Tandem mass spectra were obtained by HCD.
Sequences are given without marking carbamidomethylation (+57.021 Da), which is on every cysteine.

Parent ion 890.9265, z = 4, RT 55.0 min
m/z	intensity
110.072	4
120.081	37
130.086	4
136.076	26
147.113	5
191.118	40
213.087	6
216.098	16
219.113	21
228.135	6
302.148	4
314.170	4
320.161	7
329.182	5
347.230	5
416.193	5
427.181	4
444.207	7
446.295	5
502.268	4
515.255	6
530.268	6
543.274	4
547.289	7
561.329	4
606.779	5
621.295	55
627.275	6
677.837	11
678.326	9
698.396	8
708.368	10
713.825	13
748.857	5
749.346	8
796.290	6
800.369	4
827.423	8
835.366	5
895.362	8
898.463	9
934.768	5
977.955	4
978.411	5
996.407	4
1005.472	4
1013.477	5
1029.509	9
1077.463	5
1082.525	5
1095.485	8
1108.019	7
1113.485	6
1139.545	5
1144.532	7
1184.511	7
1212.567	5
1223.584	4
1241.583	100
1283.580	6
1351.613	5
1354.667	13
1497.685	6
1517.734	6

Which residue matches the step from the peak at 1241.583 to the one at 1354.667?
The separation is 113.084, consistent with leucine or isoleucine (L/I) at residue mass 113.084.

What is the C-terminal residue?
Lysine, symbol K.

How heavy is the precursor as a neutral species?
The calculation (m/z − 1.00728) × 4 returns 3559.677 Da.

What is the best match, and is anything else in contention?
AFTNLDVVFMAHPSQENAAYLPDMAEHDVTVK, 99%

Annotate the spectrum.
110.072: imm H; 120.081: imm F; 130.086: y1-17; 136.076: imm Y; 147.113: y1; 191.118: a2; 213.087: int. PD; 216.098: int. TN; 219.113: b2; 228.135: int. NL; 302.148: b3-18; 314.170: int. DVV; 320.161: b3; 329.182: int. TNL; 347.230: y3; 416.193: b4-18; 444.207: int. TNLD; 446.295: y4; 515.255: y9^2+; 547.289: b5; 561.329: y5; 621.295: y11^2+; 627.275: int. PSQENA; 677.837: y12^2+; 827.423: y7; 898.463: y8; 977.955: b18-18^2+; 1005.472: y27^3+; 1013.477: b19-18^2+; 1029.509: y9; 1108.019: y20^2+; 1144.532: y10; 1223.584: y11-18; 1241.583: y11; 1354.667: y12; 1517.734: y13

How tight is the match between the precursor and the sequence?
The calculated m/z is 890.9261, so the error is +0.5 ppm.

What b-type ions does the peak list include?
b2, b3 and b5.

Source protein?
Xaa-Arg dipeptidase (PM20D2, Q8IYS1), residues 178 to 209.